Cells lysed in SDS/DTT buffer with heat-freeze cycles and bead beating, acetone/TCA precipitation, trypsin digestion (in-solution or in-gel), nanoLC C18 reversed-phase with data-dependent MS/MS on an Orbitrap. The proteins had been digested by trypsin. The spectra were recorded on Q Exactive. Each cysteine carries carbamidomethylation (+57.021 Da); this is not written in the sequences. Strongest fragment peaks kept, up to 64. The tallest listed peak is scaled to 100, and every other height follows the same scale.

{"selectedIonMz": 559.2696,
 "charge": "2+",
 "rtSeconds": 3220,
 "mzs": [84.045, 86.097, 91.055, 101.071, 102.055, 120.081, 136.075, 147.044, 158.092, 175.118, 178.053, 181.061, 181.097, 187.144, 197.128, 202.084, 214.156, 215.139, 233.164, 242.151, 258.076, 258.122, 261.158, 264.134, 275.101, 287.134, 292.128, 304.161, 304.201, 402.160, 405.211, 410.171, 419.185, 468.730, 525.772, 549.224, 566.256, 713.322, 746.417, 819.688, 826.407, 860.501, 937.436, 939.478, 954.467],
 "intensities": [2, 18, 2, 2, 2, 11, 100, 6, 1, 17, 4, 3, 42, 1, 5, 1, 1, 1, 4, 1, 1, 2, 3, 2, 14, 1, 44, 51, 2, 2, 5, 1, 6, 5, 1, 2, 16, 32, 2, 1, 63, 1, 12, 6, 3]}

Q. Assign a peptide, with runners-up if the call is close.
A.
- YQLFFDER - firm, 99%

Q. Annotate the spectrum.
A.
m/z 84.045: E-H2O immonium
m/z 86.097: L/I immonium
m/z 101.071: Q immonium
m/z 102.055: E immonium
m/z 120.081: F immonium
m/z 136.075: Y immonium
m/z 158.092: y1-NH3
m/z 175.118: y1
m/z 214.156: int. QL-CO
m/z 233.164: int. LF-CO
m/z 242.151: int. QL
m/z 261.158: int. LF
m/z 264.134: a2
m/z 275.101: b2-NH3
m/z 287.134: y2-NH3
m/z 292.128: b2
m/z 304.161: y2
m/z 402.160: y3-NH3
m/z 405.211: b3
m/z 410.171: int. FFD
m/z 419.185: y3
m/z 468.730: y7-H2O^2
m/z 549.224: y4-NH3
m/z 566.256: y4
m/z 713.322: y5
m/z 826.407: y6
m/z 937.436: y7-NH3
m/z 954.467: y7

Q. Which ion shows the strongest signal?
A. The peak at m/z 136.075 belongs to Y immonium, i.e. the immonium ion of tyrosine.

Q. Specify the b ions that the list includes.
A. b2 and b3.